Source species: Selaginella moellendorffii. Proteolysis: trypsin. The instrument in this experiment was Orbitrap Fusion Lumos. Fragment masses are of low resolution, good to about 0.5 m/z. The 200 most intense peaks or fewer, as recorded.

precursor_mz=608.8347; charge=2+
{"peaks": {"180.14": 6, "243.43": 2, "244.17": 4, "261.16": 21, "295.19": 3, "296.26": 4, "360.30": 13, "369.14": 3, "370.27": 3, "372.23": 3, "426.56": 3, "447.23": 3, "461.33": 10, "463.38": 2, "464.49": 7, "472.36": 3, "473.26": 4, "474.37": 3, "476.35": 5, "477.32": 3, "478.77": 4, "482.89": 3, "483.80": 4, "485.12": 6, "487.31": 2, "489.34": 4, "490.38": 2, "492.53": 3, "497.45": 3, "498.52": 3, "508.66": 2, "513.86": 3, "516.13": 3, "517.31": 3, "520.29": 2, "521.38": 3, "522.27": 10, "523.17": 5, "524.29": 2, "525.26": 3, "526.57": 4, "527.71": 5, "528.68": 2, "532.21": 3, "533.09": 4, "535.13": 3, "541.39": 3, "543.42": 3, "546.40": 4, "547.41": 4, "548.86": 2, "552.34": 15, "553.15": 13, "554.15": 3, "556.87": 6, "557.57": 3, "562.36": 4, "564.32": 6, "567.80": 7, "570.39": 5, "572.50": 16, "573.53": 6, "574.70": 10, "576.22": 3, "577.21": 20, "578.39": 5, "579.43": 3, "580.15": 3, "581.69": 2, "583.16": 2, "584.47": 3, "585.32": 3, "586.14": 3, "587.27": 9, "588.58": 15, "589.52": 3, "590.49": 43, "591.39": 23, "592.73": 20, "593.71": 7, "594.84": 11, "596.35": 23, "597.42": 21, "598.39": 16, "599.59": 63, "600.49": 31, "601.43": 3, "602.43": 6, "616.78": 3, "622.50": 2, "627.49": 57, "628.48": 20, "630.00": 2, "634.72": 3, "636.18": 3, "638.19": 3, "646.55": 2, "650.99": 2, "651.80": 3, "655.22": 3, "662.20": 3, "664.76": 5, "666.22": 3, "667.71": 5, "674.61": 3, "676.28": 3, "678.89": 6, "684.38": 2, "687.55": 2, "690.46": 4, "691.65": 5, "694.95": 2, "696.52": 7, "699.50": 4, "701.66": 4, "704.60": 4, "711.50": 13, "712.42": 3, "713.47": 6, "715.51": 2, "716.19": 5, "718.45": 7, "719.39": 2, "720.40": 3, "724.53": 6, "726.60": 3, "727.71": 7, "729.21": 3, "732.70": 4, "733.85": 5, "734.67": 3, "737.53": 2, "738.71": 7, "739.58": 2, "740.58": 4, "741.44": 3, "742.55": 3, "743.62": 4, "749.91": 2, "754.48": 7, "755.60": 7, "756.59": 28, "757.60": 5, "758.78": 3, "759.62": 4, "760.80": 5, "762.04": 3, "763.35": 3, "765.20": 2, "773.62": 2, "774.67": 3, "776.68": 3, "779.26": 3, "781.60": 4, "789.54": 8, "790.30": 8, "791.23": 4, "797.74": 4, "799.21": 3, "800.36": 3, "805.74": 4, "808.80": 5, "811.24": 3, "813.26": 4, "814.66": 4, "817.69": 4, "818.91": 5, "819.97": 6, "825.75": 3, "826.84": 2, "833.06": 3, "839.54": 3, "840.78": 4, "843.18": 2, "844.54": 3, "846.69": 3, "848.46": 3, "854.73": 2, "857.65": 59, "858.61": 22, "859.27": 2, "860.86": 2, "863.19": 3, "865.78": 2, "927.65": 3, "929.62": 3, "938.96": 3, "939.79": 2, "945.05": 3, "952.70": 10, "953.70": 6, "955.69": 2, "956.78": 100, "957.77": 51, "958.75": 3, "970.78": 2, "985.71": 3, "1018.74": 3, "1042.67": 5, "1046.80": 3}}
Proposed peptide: IM[Oxidation]VTEPELIR, probability 99%
Formula: C53H93N13O17S | Calculated mass: 1215.6533 Da | Precursor error: +1.3 ppm | Explained intensity: 39% | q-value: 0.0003
Ion assignments: 261.16 -> b(2); 360.30 -> b(3); 461.33 -> b(4); 552.34 -> y(9)++; 572.50 -> b(5)-H2O; 573.53 -> b(5)-H2O isotope; 590.49 -> b(5); 599.59 -> precursor-H2O++; 627.49 -> y(5); 628.48 -> y(5) isotope; 687.55 -> b(6); 756.59 -> y(6); 757.60 -> y(6) isotope; 857.65 -> y(7); 858.61 -> y(7) isotope; 929.62 -> b(8); 956.78 -> y(8); 957.77 -> y(8) isotope; 1042.67 -> b(9)